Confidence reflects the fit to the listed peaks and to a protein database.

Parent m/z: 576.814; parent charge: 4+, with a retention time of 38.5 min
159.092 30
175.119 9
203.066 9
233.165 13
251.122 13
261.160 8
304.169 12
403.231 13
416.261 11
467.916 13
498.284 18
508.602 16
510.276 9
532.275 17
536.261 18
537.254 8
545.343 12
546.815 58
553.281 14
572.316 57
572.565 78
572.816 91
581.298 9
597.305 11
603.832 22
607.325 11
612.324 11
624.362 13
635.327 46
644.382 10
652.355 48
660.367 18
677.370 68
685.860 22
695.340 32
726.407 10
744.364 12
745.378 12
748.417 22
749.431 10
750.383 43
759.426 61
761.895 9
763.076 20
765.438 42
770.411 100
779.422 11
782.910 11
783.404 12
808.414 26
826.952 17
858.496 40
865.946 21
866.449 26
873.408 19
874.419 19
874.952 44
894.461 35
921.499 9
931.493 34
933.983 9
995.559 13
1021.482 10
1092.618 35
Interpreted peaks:
* 175.12 = y1+ +R
* 545.34 = y5+
* 660.37 = y6+ +D
* 759.43 = y7+ +V
* 858.50 = y8+ +V
* 995.56 = y9+ +H
* 498.28 = y9++
* 1092.62 = y10+ +P
* 546.82 = y10++
* 603.83 = y11++ +N
* 677.37 = y12++ +F
* 770.41 = y13++ +W
* 826.95 = y14++ +L
* 553.28 = b6+
* 652.36 = b7+ +V
* 765.44 = b8+ +L
* 761.90 = y13-NH3++
* 536.26 = b6-NH3+
* 635.33 = b7-NH3+
* 748.42 = b8-NH3+
* 624.36 = a7+
* 572.32 = parent-H2O++++
* 572.57 = parent-NH3++++
* 159.09 = W immonium
* 572.82 = parent-NH3++++ isotope
Peptide call: QGRPGGVLWFNPHVVDLTGVR (confidence 0.99)
PTMs: none
Theoretical neutral mass: 2303.2287 Da
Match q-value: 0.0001
Protein: Serine/threonine phosphatase stp (stp2, A0A0D8FTE3)
Species: Ferrimicrobium acidiphilum
Order not fixed by the main ion series: Q1-G6, L17-V20

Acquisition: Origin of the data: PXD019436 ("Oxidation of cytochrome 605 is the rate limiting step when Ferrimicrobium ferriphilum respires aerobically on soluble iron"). Origin (species): Ferrimicrobium acidiphilum DSM 19497. Conditions of this sample: strain: DSM 19497; material: cells. Proteins were subjected to digestion with trypsin. Instrument used: Orbitrap Fusion. Fragmentation used: HCD.